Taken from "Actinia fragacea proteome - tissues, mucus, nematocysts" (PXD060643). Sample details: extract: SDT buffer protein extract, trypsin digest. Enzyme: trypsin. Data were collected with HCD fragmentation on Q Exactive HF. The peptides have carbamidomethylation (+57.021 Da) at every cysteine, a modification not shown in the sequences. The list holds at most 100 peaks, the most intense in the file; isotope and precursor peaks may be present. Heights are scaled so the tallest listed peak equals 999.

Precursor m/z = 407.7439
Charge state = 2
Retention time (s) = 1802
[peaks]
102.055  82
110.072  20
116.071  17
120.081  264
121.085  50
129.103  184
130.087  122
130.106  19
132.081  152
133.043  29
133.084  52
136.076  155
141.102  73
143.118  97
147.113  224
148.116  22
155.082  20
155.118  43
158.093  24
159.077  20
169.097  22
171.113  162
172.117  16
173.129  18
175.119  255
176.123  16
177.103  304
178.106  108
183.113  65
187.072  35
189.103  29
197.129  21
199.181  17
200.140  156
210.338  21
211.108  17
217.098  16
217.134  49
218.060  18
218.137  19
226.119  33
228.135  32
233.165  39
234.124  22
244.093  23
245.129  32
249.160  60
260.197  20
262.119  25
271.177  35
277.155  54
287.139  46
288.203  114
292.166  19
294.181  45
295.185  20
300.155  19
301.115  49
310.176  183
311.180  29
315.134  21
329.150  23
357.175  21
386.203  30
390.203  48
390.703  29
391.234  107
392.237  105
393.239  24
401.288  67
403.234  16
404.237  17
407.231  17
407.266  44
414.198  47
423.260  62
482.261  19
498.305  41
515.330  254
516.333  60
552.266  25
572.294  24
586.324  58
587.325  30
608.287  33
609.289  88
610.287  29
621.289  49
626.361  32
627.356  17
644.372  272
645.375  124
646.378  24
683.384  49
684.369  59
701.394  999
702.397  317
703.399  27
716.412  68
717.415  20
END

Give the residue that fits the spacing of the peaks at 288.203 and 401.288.
The step is 113.085; leucine or isoleucine (L/I) has residue mass 113.084 and matches it.

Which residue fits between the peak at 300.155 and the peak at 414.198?
The distance between the peaks is 114.043, which fits the residue mass of asparagine (N), 114.043.

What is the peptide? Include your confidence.
- VAENILR (confidence 98%)

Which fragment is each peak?
102.055 immonium E | 143.118 a2 | 158.093 y1-NH3 | 171.113 b2 | 172.117 b2 iso1 | 175.119 y1 | 176.123 y1 iso1 | 271.177 y2-NH3 | 288.203 y2 | 300.155 b3 | 357.175 int. ENI | 386.203 a4 | 401.288 y3 | 414.198 b4 | 498.305 y4-NH3 | 515.330 y4 | 516.333 y4 iso1 | 626.361 y5-H2O | 644.372 y5 | 645.375 y5 iso1 | 646.378 y5 iso2

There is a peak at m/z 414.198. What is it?
The signal at m/z 414.198 is annotated b4: the first 4 residues (VAEN), charge 1+.

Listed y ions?
y1, y2, y3, y4 and y5.

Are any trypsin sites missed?
Missed sites: 0.

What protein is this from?
Gamma-tubulin complex component (LOC116302536, A0A6P8IMX4, Actinia tenebrosa), residues 451 to 457.